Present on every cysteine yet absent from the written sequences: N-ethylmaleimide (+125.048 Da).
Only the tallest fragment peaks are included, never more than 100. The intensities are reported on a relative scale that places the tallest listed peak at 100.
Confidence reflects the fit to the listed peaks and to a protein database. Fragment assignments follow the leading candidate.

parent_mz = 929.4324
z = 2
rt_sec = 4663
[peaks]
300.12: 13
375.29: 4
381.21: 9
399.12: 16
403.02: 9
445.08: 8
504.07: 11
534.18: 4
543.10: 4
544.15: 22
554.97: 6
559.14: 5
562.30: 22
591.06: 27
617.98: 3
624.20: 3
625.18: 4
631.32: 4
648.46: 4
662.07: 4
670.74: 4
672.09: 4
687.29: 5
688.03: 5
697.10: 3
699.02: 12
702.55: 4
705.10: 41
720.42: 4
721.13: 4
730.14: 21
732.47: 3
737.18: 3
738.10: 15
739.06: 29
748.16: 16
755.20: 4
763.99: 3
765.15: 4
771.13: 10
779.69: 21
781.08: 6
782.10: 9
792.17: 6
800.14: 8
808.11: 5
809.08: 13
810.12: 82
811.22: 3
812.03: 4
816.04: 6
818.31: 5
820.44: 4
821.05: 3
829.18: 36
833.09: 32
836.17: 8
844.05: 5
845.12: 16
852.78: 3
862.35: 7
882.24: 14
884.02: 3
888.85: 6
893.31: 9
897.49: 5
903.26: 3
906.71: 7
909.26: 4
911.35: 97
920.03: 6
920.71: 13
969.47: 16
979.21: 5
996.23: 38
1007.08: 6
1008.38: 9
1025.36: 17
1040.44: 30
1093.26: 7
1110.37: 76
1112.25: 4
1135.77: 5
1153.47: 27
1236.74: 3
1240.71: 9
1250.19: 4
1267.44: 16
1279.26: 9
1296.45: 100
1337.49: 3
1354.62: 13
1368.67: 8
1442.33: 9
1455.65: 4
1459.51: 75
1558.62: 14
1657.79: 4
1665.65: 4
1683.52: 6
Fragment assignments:
* 300.12 = b3
* 381.21 = b4-H2O
* 399.12 = b4
* 403.02 = y2
* 504.07 = y3
* 534.18 = a5
* 544.15 = b5-H2O
* 562.30 = b5
* 591.06 = y4
* 705.10 = y5
* 720.42 = a6
* 730.14 = y10^2 or b6-H2O
* 748.16 = b6
* 779.69 = y11^2
* 829.18 = y12^2
* 833.09 = y6
* 862.35 = b7
* 979.21 = y7-NH3
* 996.23 = y7
* 1008.38 = b8-NH3
* 1025.36 = b8
* 1093.26 = y8-NH3
* 1110.37 = y8
* 1153.47 = b9
* 1267.44 = b10
* 1296.45 = y9
* 1337.49 = b11-NH3
* 1354.62 = b11
* 1455.65 = b12
* 1459.51 = y10
* 1558.62 = y11
* 1665.65 = b13-H2O
* 1683.52 = b13
Best candidate: SIVVYWNYQNSTCR (99%)
Mods: only the fixed ones; Chemical formula: C83H120N22O25S; Theoretical neutral mass: 1856.8516 Da; Precursor error: -0.7 ppm; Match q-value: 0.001; Taxon: Achromobacter lyticus; Cleavage: one end was not made by the enzyme

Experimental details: Proteins were digested with trypsin. Instrument and fragmentation method: Orbitrap Fusion Lumos, CID. Low-resolution MS/MS; allow 0.5 m/z on fragment masses.